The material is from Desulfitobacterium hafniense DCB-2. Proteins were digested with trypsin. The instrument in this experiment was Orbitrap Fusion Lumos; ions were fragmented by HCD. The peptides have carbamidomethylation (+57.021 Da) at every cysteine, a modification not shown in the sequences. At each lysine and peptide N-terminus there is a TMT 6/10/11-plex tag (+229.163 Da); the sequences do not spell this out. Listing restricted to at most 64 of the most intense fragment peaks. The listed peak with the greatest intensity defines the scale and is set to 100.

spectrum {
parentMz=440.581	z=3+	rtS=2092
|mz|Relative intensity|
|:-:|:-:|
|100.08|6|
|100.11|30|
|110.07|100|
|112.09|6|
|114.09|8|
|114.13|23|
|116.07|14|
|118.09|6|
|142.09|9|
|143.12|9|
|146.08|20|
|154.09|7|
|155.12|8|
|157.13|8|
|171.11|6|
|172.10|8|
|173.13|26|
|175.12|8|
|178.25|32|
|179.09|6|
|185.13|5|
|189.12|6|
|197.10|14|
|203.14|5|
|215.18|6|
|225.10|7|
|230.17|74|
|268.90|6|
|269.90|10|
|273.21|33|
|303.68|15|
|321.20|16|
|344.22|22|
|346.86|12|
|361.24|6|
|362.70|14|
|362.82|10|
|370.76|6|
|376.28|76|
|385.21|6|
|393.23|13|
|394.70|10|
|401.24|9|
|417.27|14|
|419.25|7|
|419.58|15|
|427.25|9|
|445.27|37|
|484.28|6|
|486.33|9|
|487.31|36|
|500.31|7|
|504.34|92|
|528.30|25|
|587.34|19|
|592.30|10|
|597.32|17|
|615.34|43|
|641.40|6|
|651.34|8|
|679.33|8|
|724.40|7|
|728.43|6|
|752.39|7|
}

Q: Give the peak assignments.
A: 376.28 [y1], 504.34 [y2], 641.40 [y3], 321.20 [y3^2], 728.43 [y4], 344.22 [b1], 445.27 [b2], 592.30 [b3], 679.33 [b4], 486.33 [y2-18], 487.31 [y2-17], 427.25 [b2-18], 528.30 [b3-64], 615.34 [b4-64], 752.39 [b5-64], 417.27 [a2], 651.34 [a4], 419.25 [p-64^3], 110.07 [imm(H)], 230.17 [tag ion]

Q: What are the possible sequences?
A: NTM[+15.9949]SHQK
Certainty: secure, 99%
Competing matches: n/a

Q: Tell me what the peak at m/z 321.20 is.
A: The identity of the m/z 321.20 peak is y3^2: the last 3 residues (HQK), charge 2+.

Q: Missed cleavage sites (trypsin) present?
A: Missed cleavages: none.

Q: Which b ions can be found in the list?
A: b1, b2, b3 and b4.

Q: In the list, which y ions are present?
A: y1, y2, y3 and y4.